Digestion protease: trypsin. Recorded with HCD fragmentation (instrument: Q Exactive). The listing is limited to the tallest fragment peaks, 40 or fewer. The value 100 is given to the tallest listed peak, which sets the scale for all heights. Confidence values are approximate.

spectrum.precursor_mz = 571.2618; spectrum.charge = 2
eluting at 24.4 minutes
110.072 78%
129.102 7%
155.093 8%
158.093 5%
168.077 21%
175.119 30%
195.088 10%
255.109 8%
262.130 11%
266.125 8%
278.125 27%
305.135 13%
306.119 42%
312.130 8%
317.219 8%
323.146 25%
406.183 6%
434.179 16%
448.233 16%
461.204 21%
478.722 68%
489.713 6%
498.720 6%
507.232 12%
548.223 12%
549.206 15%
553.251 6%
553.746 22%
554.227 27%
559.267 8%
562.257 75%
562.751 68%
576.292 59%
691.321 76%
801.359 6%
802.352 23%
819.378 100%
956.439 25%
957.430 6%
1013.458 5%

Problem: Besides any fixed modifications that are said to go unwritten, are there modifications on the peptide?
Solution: Yes, it is modified: carbamidomethylation on C7.

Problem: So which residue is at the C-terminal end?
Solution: R, that is, arginine.

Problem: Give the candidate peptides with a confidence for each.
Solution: QGHQDQC(+57.02)IR [secure]

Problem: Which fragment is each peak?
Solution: y6 (819.378) | Imm-H (110.072) | y5 (691.321) | prec-H2O^2+ (562.257) | y7^2+ (478.722) | prec-NH3^2+ (562.751) | y4 (576.292) | b3-NH3 (306.119) | y1 (175.119) | b3 (323.146) | y7 (956.439) | y6-NH3 (802.352) | b2-H2O (168.077) | b4-NH3 (434.179) | y3 (448.233) | b5-NH3 (549.206) | b3-H2O (305.135) | y8^2+ (507.232) | b5-H2O (548.223) | internal GH (195.088) | internal HQ (266.125) | y4-NH3 (559.267) | y8-NH3^2+ (498.720) | a2 (158.093) | y8 (1013.458)

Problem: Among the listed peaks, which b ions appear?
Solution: b3.